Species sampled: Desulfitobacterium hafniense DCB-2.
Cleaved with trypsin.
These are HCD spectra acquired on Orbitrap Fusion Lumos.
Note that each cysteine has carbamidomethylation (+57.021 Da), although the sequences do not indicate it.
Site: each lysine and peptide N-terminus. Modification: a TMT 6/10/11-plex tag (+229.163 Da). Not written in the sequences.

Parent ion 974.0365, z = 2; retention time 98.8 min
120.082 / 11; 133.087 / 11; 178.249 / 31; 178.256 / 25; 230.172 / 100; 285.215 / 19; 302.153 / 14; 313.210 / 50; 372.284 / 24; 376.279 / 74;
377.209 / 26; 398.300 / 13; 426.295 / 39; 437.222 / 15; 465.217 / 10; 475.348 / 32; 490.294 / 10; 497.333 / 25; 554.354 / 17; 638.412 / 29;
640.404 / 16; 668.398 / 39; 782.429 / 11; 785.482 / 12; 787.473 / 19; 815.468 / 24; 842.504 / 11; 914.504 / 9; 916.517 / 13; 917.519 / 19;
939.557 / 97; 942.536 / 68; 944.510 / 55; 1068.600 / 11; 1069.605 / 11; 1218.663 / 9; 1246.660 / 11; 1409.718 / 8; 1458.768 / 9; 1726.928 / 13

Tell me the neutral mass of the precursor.
Take the m/z, subtract 1.00728, multiply what remains by 2, and you get 1946.058 Da.

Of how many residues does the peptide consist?
Its length is 13 residues.

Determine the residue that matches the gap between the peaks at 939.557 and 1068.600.
The step is 129.043; glutamate (E) has residue mass 129.043 and matches it.

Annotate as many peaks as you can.
120.082 imm(F)
230.172 tag ion
302.153 internal PGF
376.279 y1
377.209 b1
426.295 b2-64
465.217 internal PGFY
475.348 y2
490.294 b2
497.333 b3-64
554.354 b4-64
638.412 y3
668.398 b5-64
785.482 y4
815.468 b6-64
842.504 y5
939.557 y6
944.510 b7-64
1068.600 y7
1069.605 y7 isotope

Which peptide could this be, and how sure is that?
M[+15.9949]IAGNFEPGFYVK
Reliability: 0.99